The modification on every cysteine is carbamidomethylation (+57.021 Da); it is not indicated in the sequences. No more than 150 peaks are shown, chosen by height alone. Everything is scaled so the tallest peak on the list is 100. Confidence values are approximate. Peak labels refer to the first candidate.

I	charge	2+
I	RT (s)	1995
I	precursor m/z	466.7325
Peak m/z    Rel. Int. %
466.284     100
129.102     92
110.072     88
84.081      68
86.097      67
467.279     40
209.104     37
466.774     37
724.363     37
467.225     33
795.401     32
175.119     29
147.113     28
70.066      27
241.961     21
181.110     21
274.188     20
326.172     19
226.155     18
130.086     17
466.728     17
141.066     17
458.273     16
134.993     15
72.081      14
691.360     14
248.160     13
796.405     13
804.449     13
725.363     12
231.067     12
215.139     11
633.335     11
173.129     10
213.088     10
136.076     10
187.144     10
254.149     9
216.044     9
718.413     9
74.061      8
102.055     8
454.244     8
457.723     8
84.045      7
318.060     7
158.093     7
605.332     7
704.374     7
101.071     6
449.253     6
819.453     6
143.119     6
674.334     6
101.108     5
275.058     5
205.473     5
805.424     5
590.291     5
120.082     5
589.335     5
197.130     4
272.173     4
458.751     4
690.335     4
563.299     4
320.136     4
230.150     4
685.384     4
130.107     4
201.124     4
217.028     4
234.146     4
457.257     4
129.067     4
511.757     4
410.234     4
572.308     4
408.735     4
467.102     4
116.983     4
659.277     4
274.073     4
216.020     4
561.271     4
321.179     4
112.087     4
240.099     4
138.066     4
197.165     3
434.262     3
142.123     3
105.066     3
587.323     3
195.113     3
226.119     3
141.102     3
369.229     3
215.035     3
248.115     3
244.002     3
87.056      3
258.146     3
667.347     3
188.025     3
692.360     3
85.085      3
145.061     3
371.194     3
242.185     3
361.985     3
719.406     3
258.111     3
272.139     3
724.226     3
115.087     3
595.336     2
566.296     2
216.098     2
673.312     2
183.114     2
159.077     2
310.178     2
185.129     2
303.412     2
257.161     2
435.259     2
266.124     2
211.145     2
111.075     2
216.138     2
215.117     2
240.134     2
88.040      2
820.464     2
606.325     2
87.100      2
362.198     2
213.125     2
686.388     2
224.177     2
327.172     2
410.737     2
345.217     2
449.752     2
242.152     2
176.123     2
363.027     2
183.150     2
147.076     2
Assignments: Imm-V 72.08, Imm-T 74.06, Imm-E-H2O 84.05, Imm-E 102.06, Imm-H 110.07, Imm-H isotope 111.08, Imm-R-NH3 112.09, Imm-Y 136.08, y_1-NH3 158.09, y_1 175.12, y_1 isotope 176.12, a_2 181.11, b_2 209.10, b_3-H2O 248.12, y_2-NH3 257.16, b_3 266.12, y_2 274.19, y_4 566.30, b_6 659.28, y_5 667.35, y_6 724.36, y_6 isotope 725.36, y_7 795.40, y_7 isotope 796.41
Putative IDs:
#1 HAGTYEVR - near certain
Modified residues: none
Theoretical neutral mass: 931.4512 Da
Explained intensity: 25%
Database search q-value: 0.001
Protein: Translocon-associated protein subunit delta (SSR4, P51571)
Residues: 98-105
Taxon: Homo sapiens
Neutral mass: 931.450 Da
Cleavage: one end was not made by the enzyme

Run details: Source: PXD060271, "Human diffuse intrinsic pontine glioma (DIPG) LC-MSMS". The material is from Homo sapiens. The sample was digested using trypsin. MS/MS on Q Exactive HF, fragmentation by HCD.